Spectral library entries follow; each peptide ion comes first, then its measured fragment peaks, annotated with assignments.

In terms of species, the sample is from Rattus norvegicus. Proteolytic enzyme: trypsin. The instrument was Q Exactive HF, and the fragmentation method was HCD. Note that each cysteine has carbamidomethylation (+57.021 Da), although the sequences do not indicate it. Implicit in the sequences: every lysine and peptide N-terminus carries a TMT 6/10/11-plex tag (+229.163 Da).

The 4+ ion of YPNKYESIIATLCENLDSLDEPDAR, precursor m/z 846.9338
107.967 228
120.081 279
133.043 202 imm. C(cam)
173.092 108 internal AT
175.119 157 y1
213.087 113 internal PD
229.119 126 internal LD
230.170 241 cleaved tag
244.129 294
246.157 890 y2
268.166 130
290.080 209 internal CE
304.294 201
376.276 353
393.233 156 b1
404.125 127 internal CEN
414.291 129
439.220 121
458.237 703 y4
463.306 164
517.208 121 internal LCEN
587.279 587 y5
599.831 130
614.380 157
627.351 166 b6^2
662.361 128 b7-17^2
670.864 374 b7^2
676.876 255
702.309 697 y6
713.405 189
713.918 140
718.395 116 b8-18^2
726.907 131
727.409 851 b8^2
756.882 110
757.394 133
783.952 687 b9^2
790.088 150
790.427 278
814.499 209
815.395 267 y7
819.470 944 b10^2
860.989 924 b11-18^2
869.998 689 b11^2
902.423 688 y8
917.534 313 b12-18^2
918.520 168
926.518 165
927.036 191
1006.551 173 b13^2
1017.450 999 y9
1061.477 152
1062.482 312
1071.073 192 b14^2
1118.586 215
1128.083 164 b15^2
1130.521 141 y10
1175.580 158
1176.565 121
1244.568 177 y11
1280.590 120
1352.738 146
1450.750 138
1533.644 127 y13
Certainty: 0.99

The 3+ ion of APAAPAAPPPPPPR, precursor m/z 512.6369
101.072 143
110.072 463
114.055 59
120.081 104
136.076 106
158.093 161 y1-17
169.097 125 internal PA
175.119 999 y1
195.113 120 internal PP
197.129 67
217.105 64
217.131 122
230.171 398 cleaved tag
233.642 80 y4^2
240.135 83 internal PAA
242.114 153
248.181 297
271.177 156
273.212 67 a1
274.188 478
282.169 289 y5^2
301.208 237 b1
319.198 169
330.696 336 y6^2
353.181 135
354.716 67
372.245 209
376.277 468
379.222 304 y7^2
387.270 119
415.288 320
431.240 88
433.300 144
466.279 198 y4
467.275 60
469.302 117 b3
475.344 92
480.780 171
484.304 66
489.362 60
490.300 72
495.299 70
501.319 179
523.238 97
540.336 787 b4
555.311 148
559.296 80
561.361 67
563.332 562 y5
589.301 62
618.382 159
637.279 154
638.410 60
660.385 397 y6
672.379 87
680.434 63 a6
690.407 106
708.427 281 b6
751.470 91 a7
757.437 322 y7
765.446 60
779.464 302 b7
868.504 64
869.519 75
Certainty: 0.99

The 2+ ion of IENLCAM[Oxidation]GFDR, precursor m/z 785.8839
102.055 25 imm. E
107.967 16
110.072 71
112.087 17 imm. R-17
120.081 24 imm. F
136.076 53
156.077 25
175.119 143 y1
230.171 143 cleaved tag
248.181 86
315.260 36 a1
343.255 46 b1
376.276 76
460.247 38
466.801 20
472.298 35 b2
475.346 30
494.237 18 y4
501.328 31
509.782 17
510.281 24
576.391 37
586.345 25 b3
591.814 19
655.834 21
656.341 26
671.428 20 a4
675.461 21
686.399 16
695.375 27
699.436 29 b4
700.403 17
703.439 25
711.355 40
712.854 16
713.363 30
736.394 14
736.897 15
740.371 18
742.459 16
744.876 18
745.364 26
753.389 51
753.884 999 parent-64^2
757.436 16
764.755 37
765.085 52
765.421 25
776.863 41 parent-18^2
777.364 62 parent-17^2
777.876 54
831.507 15
832.512 17
833.536 22
859.462 23 b5
930.491 31 b6
1035.451 22
1099.507 15
1164.509 29 y10-64
1332.635 35
1349.644 45
1350.628 39
1396.632 16 b10
1414.648 25
Certainty: 0.99

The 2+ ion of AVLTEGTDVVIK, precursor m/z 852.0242
110.072 364
159.092 136
175.119 61
209.140 62
230.170 877 cleaved tag
237.137 71
248.182 84
273.213 122 a1
301.208 530 b1
304.300 109
317.205 118
372.283 127 a2
376.276 999 y1
400.276 699 b2
418.252 56
447.315 337
489.362 452 y2
499.786 133
513.361 450 b3
517.318 146
588.429 277 y3
614.409 256 b4
616.390 331
633.394 389
687.498 367 y4
715.455 293 a5
743.452 286 b5
744.440 203
762.437 666
772.479 70 a6
800.477 119 b6
802.524 97 y5
830.012 90
834.938 83
843.018 141 parent-18^2
843.525 196 parent-18^2+i
847.455 106
848.931 237
855.520 74
861.506 338
873.523 264
898.973 61
903.583 86 y6
960.592 299 y7
962.990 101
998.557 180
1016.552 419 b8
1089.650 138 y8
1115.626 193 b9
1127.626 83
1173.671 85 y9-17
1190.687 323 y9
1201.131 76
1214.688 218 b10
1216.708 59
1303.768 202 y10
1304.767 210 y10+i
1327.763 168 b11
1402.834 160 y11
1430.765 63
1473.880 80
1544.898 109
1545.917 301
1559.829 151
Certainty: 0.99